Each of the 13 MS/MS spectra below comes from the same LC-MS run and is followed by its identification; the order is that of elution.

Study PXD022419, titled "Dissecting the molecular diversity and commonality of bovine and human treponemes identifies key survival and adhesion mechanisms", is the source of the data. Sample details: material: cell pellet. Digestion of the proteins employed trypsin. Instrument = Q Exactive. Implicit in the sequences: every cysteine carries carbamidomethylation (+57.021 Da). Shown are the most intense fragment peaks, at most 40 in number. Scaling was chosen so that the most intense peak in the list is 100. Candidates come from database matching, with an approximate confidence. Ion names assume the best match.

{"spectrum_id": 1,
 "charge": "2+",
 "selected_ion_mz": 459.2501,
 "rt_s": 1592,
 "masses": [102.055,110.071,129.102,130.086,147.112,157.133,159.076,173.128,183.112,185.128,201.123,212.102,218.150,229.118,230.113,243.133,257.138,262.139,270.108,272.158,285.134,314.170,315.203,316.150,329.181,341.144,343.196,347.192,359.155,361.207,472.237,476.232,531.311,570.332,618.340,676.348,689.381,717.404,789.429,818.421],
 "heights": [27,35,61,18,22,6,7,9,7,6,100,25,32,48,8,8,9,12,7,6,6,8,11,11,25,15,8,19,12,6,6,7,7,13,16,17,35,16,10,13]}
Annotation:
102.055 Imm-E
129.102 y1-18
130.086 y1-17
147.112 y1
157.133 int. AI-28
159.076 int. AS
185.128 int. AI
201.123 a2
212.102 int. ASA-18
218.150 y2
229.118 b2
230.113 int. ASA
243.133 int. IE
272.158 a3
314.170 int. AIE
329.181 y3-18
343.196 int. ASAI
347.192 y3
359.155 int. EASA
531.311 y5
618.340 y6
689.381 y7
818.421 y8
Proposed peptides:
#1 VEASAIEAK, 0.99
PTMs: none; Chemical formula: C39H68N10O15; Monoisotopic mass: 916.4866 Da; Bond coverage: 7 of 8; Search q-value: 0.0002
Likely interfering peptide: KLTVDVDK [z=2] - y2 262.139, y3 361.207, y4 476.232, y6 676.348, y7 789.429

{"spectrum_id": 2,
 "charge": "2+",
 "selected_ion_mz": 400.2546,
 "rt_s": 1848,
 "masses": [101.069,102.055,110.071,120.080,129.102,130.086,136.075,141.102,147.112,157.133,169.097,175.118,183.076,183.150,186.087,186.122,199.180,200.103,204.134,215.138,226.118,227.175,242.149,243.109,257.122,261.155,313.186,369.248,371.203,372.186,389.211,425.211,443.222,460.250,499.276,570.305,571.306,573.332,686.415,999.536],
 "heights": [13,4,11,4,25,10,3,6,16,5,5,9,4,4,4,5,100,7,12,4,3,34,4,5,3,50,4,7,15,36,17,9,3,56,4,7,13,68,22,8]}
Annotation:
101.069 Imm-Q
129.102 y1-18
130.086 y1-17
147.112 y1
186.087 int. QG
186.122 y2-18
199.180 a2
200.103 int. AQ
204.134 y2
227.175 b2
243.109 int. QGG
257.122 int. AQG
261.155 y3
313.186 int. IAQ
371.203 y4-18
372.186 y4-17
389.211 y4
443.222 y5-17
460.250 y5
573.332 y6
686.415 y7
Proposed peptides:
#1 ILIAQGGK, 0.99
PTMs: none; Chemical formula: C36H66N10O10; Monoisotopic mass: 798.4963 Da; Bond coverage: 7 of 7; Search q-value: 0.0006

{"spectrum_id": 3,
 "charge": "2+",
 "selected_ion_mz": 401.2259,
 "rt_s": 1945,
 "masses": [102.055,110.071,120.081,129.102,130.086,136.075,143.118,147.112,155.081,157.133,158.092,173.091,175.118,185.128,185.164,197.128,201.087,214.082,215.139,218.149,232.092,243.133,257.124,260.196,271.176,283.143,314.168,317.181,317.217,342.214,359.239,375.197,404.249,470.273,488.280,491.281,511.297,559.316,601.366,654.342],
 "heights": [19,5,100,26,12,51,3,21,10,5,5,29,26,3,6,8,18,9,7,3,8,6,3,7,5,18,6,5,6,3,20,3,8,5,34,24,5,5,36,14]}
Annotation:
102.055 Imm-E
158.092 y1-17
173.091 a2
175.118 y1
201.087 b2
271.176 y2-17
314.168 b3
342.214 y3-17
359.239 y3
470.273 y4-18
488.280 y4
601.366 y5
Proposed peptides:
#1 AEIEAIR, 0.95
PTMs: none; Chemical formula: C34H60N10O12; Monoisotopic mass: 800.4392 Da; Bond coverage: 4 of 6

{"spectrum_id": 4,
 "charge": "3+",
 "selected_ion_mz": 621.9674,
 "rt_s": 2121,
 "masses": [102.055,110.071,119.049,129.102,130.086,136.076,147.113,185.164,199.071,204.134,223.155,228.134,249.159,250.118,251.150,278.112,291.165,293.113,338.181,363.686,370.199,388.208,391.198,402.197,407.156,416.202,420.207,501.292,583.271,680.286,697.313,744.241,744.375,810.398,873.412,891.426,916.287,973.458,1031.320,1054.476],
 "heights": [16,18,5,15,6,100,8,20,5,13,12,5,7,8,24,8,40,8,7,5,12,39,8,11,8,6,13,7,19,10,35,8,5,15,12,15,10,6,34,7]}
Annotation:
102.055 Imm-E
110.071 Imm-H
129.102 y1-18
130.086 y1-17
136.076 Imm-Y
147.113 y1
204.134 y2
223.155 a2
228.134 int. LN
250.118 int. NY-28
251.150 b2
278.112 int. NY
291.165 y3
293.113 int. EY
338.181 b6^2
370.199 b3-18
388.208 b3
391.198 int. YLN
402.197 y4-18
407.156 int. NYE
420.207 y4
501.292 b4
583.271 y5
680.286 y6-17
697.313 y6
744.375 b7-18
810.398 y7
873.412 b8-18
891.426 b8
973.458 y8
Proposed peptides:
#1 LHHISSSEYLNYESGK, 0.99
PTMs: none; Chemical formula: C82H122N22O28; Monoisotopic mass: 1862.8799 Da; Bond coverage: 12 of 15; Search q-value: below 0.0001

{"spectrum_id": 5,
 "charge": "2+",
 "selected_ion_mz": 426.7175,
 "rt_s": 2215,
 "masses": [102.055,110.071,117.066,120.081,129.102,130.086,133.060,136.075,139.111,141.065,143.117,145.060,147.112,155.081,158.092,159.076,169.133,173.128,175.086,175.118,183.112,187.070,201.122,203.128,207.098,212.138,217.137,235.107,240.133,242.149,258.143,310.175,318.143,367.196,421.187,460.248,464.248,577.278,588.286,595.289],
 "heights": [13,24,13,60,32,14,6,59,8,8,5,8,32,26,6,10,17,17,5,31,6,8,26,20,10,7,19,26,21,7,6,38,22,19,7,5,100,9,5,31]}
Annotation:
117.066 a2
129.102 y1-18
130.086 y1-17
136.075 Imm-Y
145.060 b2
147.112 y1
155.081 int. PG
173.128 int. SI-28
183.112 int. SI-18
201.122 int. SI
240.133 b3-18
258.143 b3
310.175 y2
318.143 int. PGY
367.196 y3
464.248 y4
595.289 y5
Proposed peptides:
#1 GSIMPGYK, 0.99
PTMs: none; Chemical formula: C38H61N9O11S; Monoisotopic mass: 851.4211 Da; Bond coverage: 6 of 7; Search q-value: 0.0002

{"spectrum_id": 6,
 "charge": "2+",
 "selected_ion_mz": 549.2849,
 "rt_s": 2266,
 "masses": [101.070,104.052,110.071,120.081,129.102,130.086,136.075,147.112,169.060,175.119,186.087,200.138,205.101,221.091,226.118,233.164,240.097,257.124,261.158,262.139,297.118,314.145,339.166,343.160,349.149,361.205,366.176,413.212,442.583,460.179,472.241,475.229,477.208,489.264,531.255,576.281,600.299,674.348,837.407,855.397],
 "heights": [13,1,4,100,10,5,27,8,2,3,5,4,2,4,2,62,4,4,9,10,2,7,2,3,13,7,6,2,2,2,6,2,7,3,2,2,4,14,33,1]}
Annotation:
101.070 Imm-Q
120.081 Imm-F
129.102 y1-18
130.086 y1-17
136.075 Imm-Y
147.112 y1
186.087 int. GQ
221.091 int. YG
233.164 a2
257.124 int. QQ
261.158 b2
262.139 y2
314.145 int. GQQ
343.160 int. QVD
349.149 int. YGQ
361.205 y3
413.212 int. GQQV
472.241 y4-17
477.208 int. YGQQ
489.264 y4
600.299 y5-17
674.348 y6
837.407 y7
Proposed peptides:
#1 FIYGQQVDK, 0.99
PTMs: none; Chemical formula: C51H76N12O15; Monoisotopic mass: 1096.5553 Da; Bond coverage: 6 of 8; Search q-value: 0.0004

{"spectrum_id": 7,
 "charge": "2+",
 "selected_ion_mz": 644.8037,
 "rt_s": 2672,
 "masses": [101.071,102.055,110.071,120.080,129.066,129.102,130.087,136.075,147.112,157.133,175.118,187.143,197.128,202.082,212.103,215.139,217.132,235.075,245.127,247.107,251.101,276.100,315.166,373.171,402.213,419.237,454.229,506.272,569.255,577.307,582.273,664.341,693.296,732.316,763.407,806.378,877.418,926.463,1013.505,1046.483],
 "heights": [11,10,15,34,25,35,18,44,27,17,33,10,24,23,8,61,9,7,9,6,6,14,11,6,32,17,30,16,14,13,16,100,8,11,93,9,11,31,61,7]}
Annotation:
101.071 a2
120.080 Imm-F
129.066 b2
136.075 Imm-Y
175.118 y1
212.103 b3-64
217.132 int. PF-28
235.075 int. M[Oxidation]S
245.127 int. PF
251.101 int. SY
276.100 b3
402.213 y3-17
419.237 y3
506.272 y4
577.307 y5
664.341 y6
763.407 y7
926.463 y8
1013.505 y9
Proposed peptides:
#1 AGM[Oxidation]SYVSASPFR, 0.99
PTMs: oxidation on M3; Chemical formula: C56H85N15O18S; Monoisotopic mass: 1287.5918 Da; Bond coverage: 9 of 11; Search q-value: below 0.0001
Likely interfering peptide: EISNLYDSGYK [z=2] - y1 147.112, y4 454.229, y5 569.255, y6 732.316, y9 1046.483

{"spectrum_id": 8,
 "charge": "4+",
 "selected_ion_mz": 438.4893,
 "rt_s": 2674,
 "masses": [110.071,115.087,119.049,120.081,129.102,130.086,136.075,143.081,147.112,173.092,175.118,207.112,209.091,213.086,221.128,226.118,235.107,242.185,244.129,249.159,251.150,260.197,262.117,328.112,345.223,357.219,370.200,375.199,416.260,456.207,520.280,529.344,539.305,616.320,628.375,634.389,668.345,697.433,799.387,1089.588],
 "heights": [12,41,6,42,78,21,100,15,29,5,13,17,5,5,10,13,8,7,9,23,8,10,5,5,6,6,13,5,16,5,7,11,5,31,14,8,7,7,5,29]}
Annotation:
115.087 a2
120.081 Imm-F
129.102 y1-18
130.086 y1-17
136.075 Imm-Y
143.081 b2
147.112 y1
207.112 int. AY-28
213.086 int. DP
235.107 int. AY
242.185 y2-18
244.129 int. KD
260.197 y2
262.117 int. NF
328.112 int. DPD
375.199 int. NFL
456.207 int. KDPD
634.389 y5
1089.588 y9
Proposed peptides:
#1 AAYIKDPDDKNFLLK, 0.90
PTMs: none; Chemical formula: C81H127N19O24; Monoisotopic mass: 1749.9301 Da; Bond coverage: 5 of 14; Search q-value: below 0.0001
Likely interfering peptide: HLHIDPAIALGR [z=3] - y1 175.118, b2 251.150, y3 345.223, y4 416.260, y5 529.344, b5 616.320, y7 697.433

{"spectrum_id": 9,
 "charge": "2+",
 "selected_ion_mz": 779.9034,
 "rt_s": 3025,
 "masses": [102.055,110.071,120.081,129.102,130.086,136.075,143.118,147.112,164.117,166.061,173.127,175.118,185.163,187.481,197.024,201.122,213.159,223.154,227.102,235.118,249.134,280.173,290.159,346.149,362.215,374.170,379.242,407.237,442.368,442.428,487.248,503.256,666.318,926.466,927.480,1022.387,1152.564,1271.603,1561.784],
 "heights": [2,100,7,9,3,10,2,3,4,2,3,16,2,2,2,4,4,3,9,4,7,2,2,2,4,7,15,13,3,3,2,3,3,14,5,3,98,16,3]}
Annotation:
102.055 Imm-E
110.071 Imm-H
120.081 Imm-F
129.102 a2
136.075 Imm-Y
175.118 y1
227.102 int. PE
235.118 int. HP
374.170 int. PEF
379.242 a4
407.237 b4
503.256 y4
666.318 y5
926.466 y7
1152.564 y9
1271.603 y10-18
Proposed peptides:
#1 VGIHPEFLYQAER, 0.90
PTMs: none; Chemical formula: C72H107N19O20; Monoisotopic mass: 1557.7940 Da; Bond coverage: 5 of 12; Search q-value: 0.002

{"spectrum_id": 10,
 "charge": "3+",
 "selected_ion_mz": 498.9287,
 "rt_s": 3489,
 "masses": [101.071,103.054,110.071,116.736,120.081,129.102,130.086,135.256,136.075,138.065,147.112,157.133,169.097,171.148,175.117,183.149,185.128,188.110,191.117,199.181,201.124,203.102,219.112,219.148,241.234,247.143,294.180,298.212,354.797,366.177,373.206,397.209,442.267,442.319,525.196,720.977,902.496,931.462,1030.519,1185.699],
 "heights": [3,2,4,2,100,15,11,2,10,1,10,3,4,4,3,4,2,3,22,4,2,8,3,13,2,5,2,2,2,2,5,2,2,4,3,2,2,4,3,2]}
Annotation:
101.071 Imm-Q
110.071 Imm-H
120.081 Imm-F
129.102 y1-18
130.086 y1-17
147.112 y1
191.117 a2
219.112 b2
219.148 int. FV-28
247.143 int. FV
294.180 y2
366.177 b3
931.462 y8
1030.519 y9
Proposed peptides:
#1 AFFVVSQDGHLFK, 0.99
PTMs: none; Chemical formula: C72H103N17O18; Monoisotopic mass: 1493.7667 Da; Bond coverage: 6 of 12; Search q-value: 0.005

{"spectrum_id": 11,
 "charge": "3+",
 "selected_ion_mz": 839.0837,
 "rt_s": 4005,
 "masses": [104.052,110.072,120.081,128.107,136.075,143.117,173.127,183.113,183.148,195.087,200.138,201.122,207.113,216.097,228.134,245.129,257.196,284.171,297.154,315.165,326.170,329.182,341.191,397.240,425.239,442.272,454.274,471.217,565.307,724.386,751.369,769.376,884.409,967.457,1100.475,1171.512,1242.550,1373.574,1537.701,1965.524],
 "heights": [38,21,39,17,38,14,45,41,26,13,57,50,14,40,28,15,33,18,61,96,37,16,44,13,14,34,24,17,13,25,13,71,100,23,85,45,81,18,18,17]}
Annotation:
104.052 Imm-M
110.072 Imm-H
173.127 a2
183.113 b2-18
195.087 int. GH
200.138 int. NL-28
201.122 b2
216.097 int. TN
228.134 int. NL
245.129 int. LM
284.171 y2
297.154 b3-18
315.165 b3
329.182 int. TNL
341.191 y3
454.274 y4
565.307 y5-18
751.369 y7-18
769.376 y7
884.409 y8
1100.475 y10
1171.512 y11
1242.550 y12
1373.574 y13
Proposed peptides:
#1 VTNLSSSGLGILMAASEDGEELGHK, 0.90
PTMs: none; Chemical formula: C105H175N29O40S; Monoisotopic mass: 2514.2272 Da; Bond coverage: 11 of 24; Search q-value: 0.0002

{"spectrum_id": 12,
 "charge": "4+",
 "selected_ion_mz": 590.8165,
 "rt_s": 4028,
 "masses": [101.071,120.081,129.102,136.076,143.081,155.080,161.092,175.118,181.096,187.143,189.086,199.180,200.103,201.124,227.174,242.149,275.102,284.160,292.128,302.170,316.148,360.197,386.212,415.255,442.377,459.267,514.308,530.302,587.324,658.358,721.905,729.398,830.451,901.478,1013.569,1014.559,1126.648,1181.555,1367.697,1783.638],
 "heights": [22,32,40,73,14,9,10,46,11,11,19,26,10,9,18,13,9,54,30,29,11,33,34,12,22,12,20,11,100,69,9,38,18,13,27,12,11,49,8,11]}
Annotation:
101.071 Imm-Q
136.076 Imm-Y
175.118 y1
275.102 b2-17
292.128 b2
316.148 int. SDI
386.212 y3
514.308 y4
1013.569 y8
1126.648 y9
Proposed peptides:
#1 YQLGEQTVSDIIEELKKPNR, 0.90
PTMs: none; Chemical formula: C103H170N28O35; Monoisotopic mass: 2359.2383 Da; Bond coverage: 6 of 19; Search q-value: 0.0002
Likely interfering peptide: STLLLQAAAATAAGAVGQR [z=3] - b2 189.086, b3 302.170, y3 360.197, b4 415.255, y4 459.267, y5 530.302, y6 587.324, y7 658.358, y8 729.398, y10 901.478

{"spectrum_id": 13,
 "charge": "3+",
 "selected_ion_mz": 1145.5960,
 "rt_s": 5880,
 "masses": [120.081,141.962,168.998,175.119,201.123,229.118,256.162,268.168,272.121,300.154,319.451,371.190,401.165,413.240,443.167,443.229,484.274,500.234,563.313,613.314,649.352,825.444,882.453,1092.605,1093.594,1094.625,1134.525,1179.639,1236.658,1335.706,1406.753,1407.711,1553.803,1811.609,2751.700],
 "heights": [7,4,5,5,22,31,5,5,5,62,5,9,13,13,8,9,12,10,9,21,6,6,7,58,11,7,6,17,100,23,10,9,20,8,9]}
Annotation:
120.081 Imm-F
175.119 y1
201.123 a2
229.118 b2
272.121 int. VGD
300.154 b3
371.190 int. AELG
401.165 int. EVGD
413.240 b4
484.274 b5
563.313 y5
613.314 b6
825.444 y7
882.453 y8
1092.605 y10
1179.639 y11
1236.658 y12
1335.706 y13
1406.753 y14
1553.803 y15
Proposed peptides:
#1 DIAIAELGNSDAVEVGDIVFAVGSPLGYVSTVTR, 0.90
PTMs: none; Chemical formula: C152H244N38O52; Monoisotopic mass: 3433.7617 Da; Bond coverage: 15 of 33; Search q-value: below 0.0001